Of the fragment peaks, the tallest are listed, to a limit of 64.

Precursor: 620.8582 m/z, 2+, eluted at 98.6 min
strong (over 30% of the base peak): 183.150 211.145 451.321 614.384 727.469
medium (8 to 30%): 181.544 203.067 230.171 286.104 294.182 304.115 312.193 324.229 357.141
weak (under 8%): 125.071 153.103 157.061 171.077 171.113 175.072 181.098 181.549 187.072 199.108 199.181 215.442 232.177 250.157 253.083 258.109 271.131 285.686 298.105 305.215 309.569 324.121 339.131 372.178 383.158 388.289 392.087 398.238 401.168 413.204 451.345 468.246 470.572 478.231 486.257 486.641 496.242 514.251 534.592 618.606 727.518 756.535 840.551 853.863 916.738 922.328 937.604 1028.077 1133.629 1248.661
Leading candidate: SDTPLIYK(tmtpro)
Certainty: confident, 99%
Chemical formula: C51[13C]7H94N10[15N]2O17; Precursor error: -1.4 ppm; Intensity explained: 76%; Backbone bonds with an ion: 6 of 7; Order not shown by the fragments: S1-D2
Fragment annotation:
* 451.321 = y1
* 614.384 = y2
* 727.469 = y3
* 840.551 = y4
* 937.604 = y5
* 203.067 = b2
* 304.115 = b3
* 401.168 = b4
* 514.251 = b5
* 286.104 = b3-H2O
* 383.158 = b4-H2O
* 496.242 = b5-H2O
* 175.072 = a2
* 486.257 = a5
* 171.113 = internal-TP-CO
* 181.098 = internal-TP-H2O
* 183.150 = internal-PL-CO
* 199.108 = internal-TP
* 211.145 = internal-PL
* 294.182 = internal-TPL-H2O
* 312.193 = internal-TPL
* 324.229 = internal-PLI
* 305.215 = whole tag

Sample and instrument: The material is from Mus musculus. Experimental condition: strain: Ts65Dn x B6C3F1 offspring; material: cerebral cortex synaptic fraction; extract: Triton-insoluble synaptic fraction. Proteins were cut into peptides with trypsin. MS instrument: Orbitrap Fusion.